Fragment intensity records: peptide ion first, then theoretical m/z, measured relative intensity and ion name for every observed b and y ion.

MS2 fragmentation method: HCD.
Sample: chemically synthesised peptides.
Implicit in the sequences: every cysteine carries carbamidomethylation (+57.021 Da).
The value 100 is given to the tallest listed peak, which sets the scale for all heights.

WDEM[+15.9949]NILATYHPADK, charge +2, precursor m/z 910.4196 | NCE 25
147.113 / 7 [y1]; 262.140 / 7 [y2]; 430.230 / 81 [y4]; 431.156 / 9 [b3]; 567.289 / 20 [y5]
578.192 / 11 [b4]; 692.234 / 7 [b5]; 730.352 / 25 [y6]; 759.867 / 28 [y13(2+)]; 805.319 / 34 [b6]
817.380 / 15 [y14(2+)]; 831.400 / 42 [y7]; 837.367 / 12 [b14(2+)]; 902.437 / 86 [y8]; 918.403 / 17 [b7]
989.440 / 21 [b8]; 1015.521 / 100 [y9]; 1128.605 / 18 [y10]; 1242.648 / 15 [y11]; 1390.610 / 37 [b11]

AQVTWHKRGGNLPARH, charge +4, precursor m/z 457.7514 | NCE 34
156.077 / 16 [y1]; 200.103 / 55 [b2]; 240.638 / 26 [y4(2+)]; 299.171 / 3 [b3]; 369.216 / 11 [y10(3+)]
383.215 / 21 [y3]; 414.902 / 27 [y11(3+)]; 476.929 / 19 [y12(3+)]; 480.268 / 100 [y4]; 489.273 / 10 [y9(2+)]
510.611 / 32 [y13(3+)]; 543.634 / 19 [y14(3+)]; 553.320 / 75 [y10(2+)]; 586.320 / 3 [y15(3+)]; 593.352 / 3 [y5]
618.323 / 12 [b11(2+)]; 621.850 / 73 [y11(2+)]; 674.865 / 4 [b12(2+)]; 714.890 / 27 [y12(2+)]; 765.413 / 21 [y13(2+)]
821.438 / 4 [y8]

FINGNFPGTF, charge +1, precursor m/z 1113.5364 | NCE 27
166.086 / 2 [y1]; 261.160 / 7 [b2]; 267.134 / 6 [y2]; 375.203 / 8 [b3]; 421.208 / 100 [y4]
432.224 / 2 [b4]; 568.277 / 49 [y5]; 693.336 / 68 [b6]; 853.384 / 4 [y8]; 948.457 / 9 [b9]

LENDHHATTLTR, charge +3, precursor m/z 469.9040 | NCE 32
175.119 / 10 [y1]; 243.134 / 47 [b2]; 276.167 / 6 [y2]; 373.664 / 12 [b6(2+)]; 389.251 / 15 [y3]
400.225 / 44 [y7(2+)]; 409.183 / 4 [b7(2+)]; 468.754 / 85 [y8(2+)]; 472.204 / 4 [b4]; 490.298 / 29 [y4]
526.268 / 15 [y9(2+)]; 583.289 / 91 [y10(2+)]; 591.346 / 63 [y5]; 609.263 / 9 [b5]; 647.810 / 94 [y11(2+)]
662.383 / 100 [y6]; 746.322 / 6 [b6]; 799.442 / 84 [y7]; 936.501 / 7 [y8]; 1019.454 / 9 [b9]

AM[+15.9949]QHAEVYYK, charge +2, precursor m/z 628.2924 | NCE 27
147.113 / 74 [y1]; 219.080 / 46 [b2]; 310.176 / 93 [y2]; 347.138 / 21 [b3]; 455.227 / 16 [y7(2+)]
473.239 / 51 [y3]; 473.708 / 10 [b8(2+)]; 484.197 / 28 [b4]; 519.256 / 30 [y8(2+)]; 555.234 / 25 [b5]
572.308 / 27 [y4]; 592.774 / 52 [y9(2+)]; 684.277 / 35 [b6]; 701.350 / 37 [y5]; 772.388 / 72 [y6]
783.345 / 68 [b7]; 909.446 / 79 [y7]; 946.409 / 100 [b8]; 1037.505 / 62 [y8]; 1109.472 / 50 [b9]

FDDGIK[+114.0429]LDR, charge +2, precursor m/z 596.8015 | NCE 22
175.119 / 14 [y1]; 263.103 / 28 [b2]; 290.146 / 19 [y2]; 378.130 / 24 [b3]; 379.730 / 2 [y5(2+)]
403.230 / 32 [y3]; 408.240 / 7 [y6(2+)]; 435.151 / 16 [b4]; 465.754 / 53 [y7(2+)]; 523.267 / 24 [y8(2+)]
548.235 / 21 [b5]; 645.368 / 100 [y4]; 758.452 / 11 [y5]; 790.373 / 18 [b6]; 815.473 / 39 [y6]
903.457 / 13 [b7]; 930.500 / 59 [y7]; 1018.484 / 11 [b8]; 1045.527 / 19 [y8]

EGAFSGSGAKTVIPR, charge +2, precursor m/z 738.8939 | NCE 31
175.119 / 12 [y1]; 187.071 / 25 [b2]; 258.108 / 61 [b3]; 272.172 / 69 [y2]; 385.256 / 32 [y3]
405.177 / 7 [b4]; 421.266 / 4 [y8(2+)]; 464.782 / 9 [y9(2+)]; 484.324 / 15 [y4]; 492.209 / 4 [b5]
493.293 / 25 [y10(2+)]; 536.809 / 58 [y11(2+)]; 549.230 / 2 [b6]; 585.372 / 46 [y5]; 610.343 / 72 [y12(2+)]
636.262 / 2 [b7]; 645.862 / 26 [y13(2+)]; 674.373 / 27 [y14(2+)]; 693.284 / 1 [b8]; 713.467 / 30 [y6]
764.321 / 3 [b9]; 784.504 / 17 [y7]; 841.525 / 48 [y8]; 892.416 / 2 [b10]; 928.557 / 32 [y9]
985.579 / 83 [y10]; 993.464 / 4 [b11]; 1072.611 / 100 [y11]; 1092.532 / 6 [b12]; 1205.616 / 8 [b13]
1219.679 / 17 [y12]; 1290.716 / 3 [y13]; 1302.669 / 1 [b14]

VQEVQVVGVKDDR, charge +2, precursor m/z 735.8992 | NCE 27
175.119 / 40 [y1]; 228.134 / 69 [b2]; 290.146 / 49 [y2]; 357.177 / 94 [b3]; 405.173 / 14 [y3]
456.245 / 40 [b4]; 508.280 / 9 [y9(2+)]; 533.268 / 37 [y4]; 557.814 / 20 [y10(2+)]; 584.304 / 26 [b5]
622.336 / 46 [y11(2+)]; 632.336 / 14 [y5]; 683.372 / 34 [b6]; 686.365 / 34 [y12(2+)]; 689.358 / 100 [y6]
782.441 / 11 [b7]; 788.426 / 83 [y7]; 839.462 / 9 [b8]; 887.495 / 54 [y8]; 938.531 / 6 [b9]
1015.553 / 80 [y9]; 1114.621 / 31 [y10]; 1181.652 / 26 [b11]; 1243.664 / 46 [y11]; 1296.679 / 17 [b12]